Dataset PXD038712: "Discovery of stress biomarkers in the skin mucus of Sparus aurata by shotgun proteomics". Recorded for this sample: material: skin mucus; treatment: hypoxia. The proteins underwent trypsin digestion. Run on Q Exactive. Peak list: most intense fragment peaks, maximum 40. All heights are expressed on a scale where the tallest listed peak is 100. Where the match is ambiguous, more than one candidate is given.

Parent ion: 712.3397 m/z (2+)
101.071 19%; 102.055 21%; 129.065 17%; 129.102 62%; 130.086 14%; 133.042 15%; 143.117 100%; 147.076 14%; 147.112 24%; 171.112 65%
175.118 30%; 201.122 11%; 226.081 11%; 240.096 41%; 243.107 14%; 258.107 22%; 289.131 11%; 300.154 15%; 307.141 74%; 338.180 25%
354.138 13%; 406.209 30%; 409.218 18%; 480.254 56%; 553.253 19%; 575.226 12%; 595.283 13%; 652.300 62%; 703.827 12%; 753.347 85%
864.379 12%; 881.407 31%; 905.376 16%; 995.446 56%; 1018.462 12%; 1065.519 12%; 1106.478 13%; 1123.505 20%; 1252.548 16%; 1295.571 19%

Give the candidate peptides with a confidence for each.
KDDTDTQTIVC(+57.02)K
Confidence: secure, 99%

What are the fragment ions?
immonium Q: 101.071
y1-18: 129.102
y1-17: 130.086
immonium C(cam): 133.042
y1: 147.112
y2-18: 289.131
y2: 307.141
y3: 406.209
b5: 575.226
p-17^2: 703.827
b8: 905.376
b9: 1018.462
y9: 1065.519
y11: 1295.571
Further peaks fit a co-eluting peptide: AVEQNQTGDAAYR, charge 2, m/z 711.83; its peaks: b2 171.112, y1 175.118, b3 300.154, y2 338.180, y3 409.218, y4 480.254, y5 595.283, y6 652.300, y7 753.347, y8 881.407, y9 995.446, y10 1123.505, y11 1252.548